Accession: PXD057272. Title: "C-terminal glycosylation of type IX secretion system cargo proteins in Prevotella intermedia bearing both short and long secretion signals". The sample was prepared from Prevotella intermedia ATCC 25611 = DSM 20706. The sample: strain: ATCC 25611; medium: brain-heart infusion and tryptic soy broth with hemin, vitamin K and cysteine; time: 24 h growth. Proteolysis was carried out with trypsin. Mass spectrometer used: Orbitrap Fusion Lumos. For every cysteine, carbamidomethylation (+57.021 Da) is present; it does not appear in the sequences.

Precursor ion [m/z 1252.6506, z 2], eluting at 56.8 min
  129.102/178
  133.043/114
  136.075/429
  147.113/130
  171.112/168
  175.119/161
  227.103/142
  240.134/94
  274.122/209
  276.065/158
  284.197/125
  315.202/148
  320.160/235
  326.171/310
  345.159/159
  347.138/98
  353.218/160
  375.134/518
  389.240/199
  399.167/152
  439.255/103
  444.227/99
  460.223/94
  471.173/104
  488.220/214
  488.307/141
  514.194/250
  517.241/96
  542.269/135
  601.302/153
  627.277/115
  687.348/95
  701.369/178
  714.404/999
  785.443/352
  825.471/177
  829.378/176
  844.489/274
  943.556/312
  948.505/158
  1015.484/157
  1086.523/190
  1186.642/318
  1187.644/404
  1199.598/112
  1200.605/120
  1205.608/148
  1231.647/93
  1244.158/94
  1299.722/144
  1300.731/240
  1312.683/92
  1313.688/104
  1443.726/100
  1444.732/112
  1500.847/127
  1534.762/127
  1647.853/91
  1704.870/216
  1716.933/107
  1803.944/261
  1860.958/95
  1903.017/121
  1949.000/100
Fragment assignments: y1 147.113, y3 389.240, y4 488.307, y6 714.404, y7 785.443, y8 948.505, y10 1205.608, y13 1534.762, y14 1647.853, y15 1704.870, y16 1803.944, y17 1860.958, b2 171.112, b3 284.197, b4 444.227, b7 701.369, y1-H2O 129.102, int. PEV 326.171, int. ALC 345.159, int. PEVI 439.255, int. QYAP 460.223, imm C(cam) 133.043, imm Y 136.075
Rank 1: VALCLSGVGIESLEQYAPEVIEK, secure
Formula: C111H182N26O37S
Calculated monoisotopic mass: 2503.2880 Da
Precursor mass error: -0.5 ppm
Observed mass: 2503.287 Da
Likely co-fragmented peptide: CDVILVSDTSLIGADVPSITTGLR/2 at m/z 1251.66, with y1 175.119, b2 276.065, b3 375.134, b4 488.220, b5 601.302, y8 844.489, y9 943.556, y12 1186.642, y13 1299.722, b14 1444.732